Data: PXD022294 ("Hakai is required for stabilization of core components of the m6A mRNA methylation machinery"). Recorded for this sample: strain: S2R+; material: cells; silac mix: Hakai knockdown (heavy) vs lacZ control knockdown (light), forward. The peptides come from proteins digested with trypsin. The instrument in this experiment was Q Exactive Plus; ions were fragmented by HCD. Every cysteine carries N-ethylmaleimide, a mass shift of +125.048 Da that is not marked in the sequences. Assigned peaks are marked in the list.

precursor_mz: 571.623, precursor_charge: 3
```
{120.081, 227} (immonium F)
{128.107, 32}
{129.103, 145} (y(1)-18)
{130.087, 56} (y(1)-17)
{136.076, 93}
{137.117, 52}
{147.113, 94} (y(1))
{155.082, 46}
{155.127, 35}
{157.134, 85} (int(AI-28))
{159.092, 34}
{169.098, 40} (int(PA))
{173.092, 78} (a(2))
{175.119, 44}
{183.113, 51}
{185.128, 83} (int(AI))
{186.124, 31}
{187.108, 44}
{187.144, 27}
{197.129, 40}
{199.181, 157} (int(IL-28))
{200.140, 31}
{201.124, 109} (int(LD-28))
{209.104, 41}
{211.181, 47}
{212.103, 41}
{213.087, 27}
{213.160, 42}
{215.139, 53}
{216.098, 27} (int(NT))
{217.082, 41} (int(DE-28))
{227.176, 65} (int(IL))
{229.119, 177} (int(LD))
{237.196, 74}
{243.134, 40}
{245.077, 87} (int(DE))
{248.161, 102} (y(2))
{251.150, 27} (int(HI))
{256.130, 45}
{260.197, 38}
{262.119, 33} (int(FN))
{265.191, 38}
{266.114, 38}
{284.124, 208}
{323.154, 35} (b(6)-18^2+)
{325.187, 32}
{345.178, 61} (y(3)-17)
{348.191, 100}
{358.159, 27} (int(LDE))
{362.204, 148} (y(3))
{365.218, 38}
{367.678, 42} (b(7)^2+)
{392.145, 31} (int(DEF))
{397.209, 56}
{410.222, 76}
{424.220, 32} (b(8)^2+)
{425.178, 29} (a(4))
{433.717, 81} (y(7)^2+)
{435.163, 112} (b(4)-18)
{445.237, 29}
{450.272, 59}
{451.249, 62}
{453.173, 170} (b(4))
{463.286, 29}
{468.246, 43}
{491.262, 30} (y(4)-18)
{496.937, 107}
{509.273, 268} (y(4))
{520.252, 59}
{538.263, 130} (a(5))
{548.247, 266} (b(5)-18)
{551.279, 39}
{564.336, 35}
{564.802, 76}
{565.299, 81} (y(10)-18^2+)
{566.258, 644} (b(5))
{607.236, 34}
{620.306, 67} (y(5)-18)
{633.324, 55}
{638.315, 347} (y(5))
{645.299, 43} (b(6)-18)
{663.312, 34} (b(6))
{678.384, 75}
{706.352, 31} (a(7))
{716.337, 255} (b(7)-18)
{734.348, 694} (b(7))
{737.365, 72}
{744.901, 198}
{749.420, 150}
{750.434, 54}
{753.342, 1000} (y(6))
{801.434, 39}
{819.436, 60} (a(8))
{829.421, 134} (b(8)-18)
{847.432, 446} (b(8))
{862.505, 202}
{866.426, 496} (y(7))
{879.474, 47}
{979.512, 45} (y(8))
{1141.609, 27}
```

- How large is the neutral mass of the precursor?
  1711.847 Da, which is the difference m/z − 1.00728 multiplied by 3.

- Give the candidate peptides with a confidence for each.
  EADHIPAILDEFNTK
Conf.: 99%
Alternatives: none

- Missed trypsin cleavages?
  None present.

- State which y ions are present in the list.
  y1, y2, y3, y4, y5, y6, y7 and y8.